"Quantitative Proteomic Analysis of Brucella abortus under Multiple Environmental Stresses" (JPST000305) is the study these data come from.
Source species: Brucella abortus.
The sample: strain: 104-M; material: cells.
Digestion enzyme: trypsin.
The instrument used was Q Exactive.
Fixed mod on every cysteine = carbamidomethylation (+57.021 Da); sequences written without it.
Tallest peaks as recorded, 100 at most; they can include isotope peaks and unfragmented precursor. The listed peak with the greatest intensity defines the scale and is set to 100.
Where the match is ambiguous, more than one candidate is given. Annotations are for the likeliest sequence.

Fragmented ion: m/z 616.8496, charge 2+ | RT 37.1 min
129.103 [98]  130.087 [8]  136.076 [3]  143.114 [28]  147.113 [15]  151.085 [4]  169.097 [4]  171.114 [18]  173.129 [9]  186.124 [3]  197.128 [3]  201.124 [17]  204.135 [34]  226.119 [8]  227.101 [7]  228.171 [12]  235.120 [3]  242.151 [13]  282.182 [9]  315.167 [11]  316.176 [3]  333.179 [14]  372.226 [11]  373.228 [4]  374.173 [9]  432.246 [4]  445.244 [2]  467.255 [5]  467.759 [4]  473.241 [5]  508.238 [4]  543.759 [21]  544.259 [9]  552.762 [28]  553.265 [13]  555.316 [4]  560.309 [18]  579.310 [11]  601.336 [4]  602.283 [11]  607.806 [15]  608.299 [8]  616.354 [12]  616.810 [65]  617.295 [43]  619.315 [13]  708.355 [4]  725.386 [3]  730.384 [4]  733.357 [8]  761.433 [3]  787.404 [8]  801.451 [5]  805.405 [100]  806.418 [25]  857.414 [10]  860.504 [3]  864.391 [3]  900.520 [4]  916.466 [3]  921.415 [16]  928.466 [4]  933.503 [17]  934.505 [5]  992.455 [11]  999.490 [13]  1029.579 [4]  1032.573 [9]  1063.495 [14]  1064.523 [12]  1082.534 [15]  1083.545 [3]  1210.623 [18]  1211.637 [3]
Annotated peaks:
  147.113 y1 +K
  204.135 y2 +G
  333.179 y3 +E
  432.246 y4 +V
  579.310 y5 +F
  708.355 y6 +E
  805.405 y7 +P
  933.503 y8 +K
  467.255 y8++
  1032.573 y9 +V
  560.309 y10++ +S
  201.124 b2 +LS
  801.451 b7
  900.520 b8 +V
  129.103 y1-H2O
  130.087 y1-NH3
  186.124 y2-H2O
  315.167 y3-H2O
  787.404 y7-H2O
  282.182 b3-H2O
  173.129 a2
  374.173 internal-PEF
  473.241 internal-PEFV
  602.283 internal-PEFVE
  467.759 y8++ isotope
  934.505 y8 isotope
Rank 1: LSVKPEFVEGK
P(correct): 99%
Close rivals: none found
Modified residues: none
Calculated monoisotopic mass: 1231.6812 Da
Intensity explained: 45%
From protein: FliY, amino acid ABC transporter, periplasmic amino acid-binding protein (fliY, Q578H0)
Protein's organism: Brucella abortus
Neutral mass: 1231.685 Da
Residues whose order the peaks leave open: none